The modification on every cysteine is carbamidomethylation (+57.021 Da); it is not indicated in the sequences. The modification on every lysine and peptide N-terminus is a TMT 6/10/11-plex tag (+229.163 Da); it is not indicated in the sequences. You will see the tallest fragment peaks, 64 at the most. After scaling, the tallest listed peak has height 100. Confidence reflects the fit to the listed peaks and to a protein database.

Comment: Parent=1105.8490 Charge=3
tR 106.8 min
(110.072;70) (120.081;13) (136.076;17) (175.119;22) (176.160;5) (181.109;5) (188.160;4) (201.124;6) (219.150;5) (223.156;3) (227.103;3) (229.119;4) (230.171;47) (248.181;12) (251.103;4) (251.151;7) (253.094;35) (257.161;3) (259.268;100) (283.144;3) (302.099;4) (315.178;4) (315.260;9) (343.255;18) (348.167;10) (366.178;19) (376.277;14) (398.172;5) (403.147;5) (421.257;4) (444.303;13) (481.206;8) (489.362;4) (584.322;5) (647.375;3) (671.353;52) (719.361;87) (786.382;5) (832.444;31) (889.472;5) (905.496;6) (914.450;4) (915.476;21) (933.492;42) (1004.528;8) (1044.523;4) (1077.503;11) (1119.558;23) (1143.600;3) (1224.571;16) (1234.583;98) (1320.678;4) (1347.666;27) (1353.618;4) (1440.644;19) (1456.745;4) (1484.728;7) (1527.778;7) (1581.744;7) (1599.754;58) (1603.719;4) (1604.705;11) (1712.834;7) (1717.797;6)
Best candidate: LTCDLTADDLHDLYSEFYQDSYFVR (confidence 0.99)
PTMs: only the fixed ones; Molecular formula: C146[13C]4H216N33[15N]O49S; Calculated monoisotopic mass: 3314.5281 Da; Backbone bonds with an ion: 21 of 24; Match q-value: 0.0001; From protein: N-acetyl-gamma-glutamyl-phosphate reductase (argC, P23715); Residues: 249-273; Protein's organism: Bacillus subtilis; Observed mass: 3314.525 Da; Order not shown by the fragments: C3-D4, Y18-Q19, F23-V24
Fragment assignments:
  110.072 immonium H
  120.081 immonium F
  136.076 immonium Y
  175.119 y1
  201.124 DL-CO internal
  223.156 LH-CO internal
  229.119 DL internal
  230.171 intact tag
  251.103 YS internal
  251.151 LH internal
  253.094 HD internal
  257.161 y2-NH3
  302.099 ADD internal
  315.260 a1
  343.255 b1
  366.178 DLH internal
  398.172 SYF internal
  403.147 TADD internal
  421.257 y3
  444.303 b2
  481.206 DDLH internal
  584.322 y4
  671.353 y5
  719.361 b4
  786.382 y6
  832.444 b5
  905.496 a6
  915.476 b6-H2O
  933.492 b6
  1004.528 b7
  1077.503 y8
  1119.558 b8
  1224.571 y9
  1234.583 b9
  1347.666 b10
  1353.618 y10
  1440.644 y11
  1484.728 b11
  1581.744 b12-H2O
  1599.754 b12
  1603.719 y12
  1712.834 b13

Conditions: The sample material stems from Bacillus subtilis PY79. Conditions of this sample: strain: PY79; material: mature spores; extract: high pH reversed-phase peptide fraction; fraction: 4. For digestion, trypsin was used. What were the spectra measured on? Orbitrap Fusion.